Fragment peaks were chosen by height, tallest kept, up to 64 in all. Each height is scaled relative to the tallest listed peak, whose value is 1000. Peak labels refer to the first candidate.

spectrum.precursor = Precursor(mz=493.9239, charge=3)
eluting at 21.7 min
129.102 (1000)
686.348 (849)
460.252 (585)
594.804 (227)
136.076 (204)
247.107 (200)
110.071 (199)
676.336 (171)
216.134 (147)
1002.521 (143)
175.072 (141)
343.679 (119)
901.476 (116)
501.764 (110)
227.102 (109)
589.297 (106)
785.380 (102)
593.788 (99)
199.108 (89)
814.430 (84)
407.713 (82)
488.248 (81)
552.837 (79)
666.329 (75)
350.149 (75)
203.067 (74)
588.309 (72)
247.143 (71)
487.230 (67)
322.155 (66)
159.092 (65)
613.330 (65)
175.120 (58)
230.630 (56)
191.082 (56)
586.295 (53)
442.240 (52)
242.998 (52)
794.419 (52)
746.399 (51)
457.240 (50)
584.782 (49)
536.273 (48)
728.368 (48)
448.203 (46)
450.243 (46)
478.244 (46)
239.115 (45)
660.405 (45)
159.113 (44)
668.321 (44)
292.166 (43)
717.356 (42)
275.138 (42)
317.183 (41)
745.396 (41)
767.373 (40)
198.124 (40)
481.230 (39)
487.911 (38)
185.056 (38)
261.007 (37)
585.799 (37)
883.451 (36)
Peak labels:
136.08	Imm-Y
159.09	Imm-W
175.12	y1
198.12	int. SK-18
199.11	int. PE-28
216.13	int. SK
227.10	int. PE
230.63	y4^2
275.14	b2-17
292.17	b2
317.18	int. TSK
322.16	int. YW-28
343.68	y6^2
350.15	int. YW
442.24	y4-18
460.25	y4
478.24	b3
488.25	p-17^3
501.76	y9^2
585.80	y10-18^2
586.30	y10-17^2
589.30	y5
594.80	y10^2
666.33	b5
676.34	y11^2
686.35	y6
794.42	b6
901.48	y8
1002.52	y9
Assignment: KYWTSKPEPSTR, 99%
Modifications: none; Chemical formula: C67H102N18O20; Calculated monoisotopic mass: 1478.7518 Da; Bond coverage: 9 of 11; Stretches of unproven order: P9-T11

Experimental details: Species in the dataset: Escherichia coli and Homo sapiens. Conditions of this sample: strain: A549; material: cells. The spectra come from peptides that were not subjected to protease digestion. The spectra come from Orbitrap Exploris 480, and fragmentation was by HCD.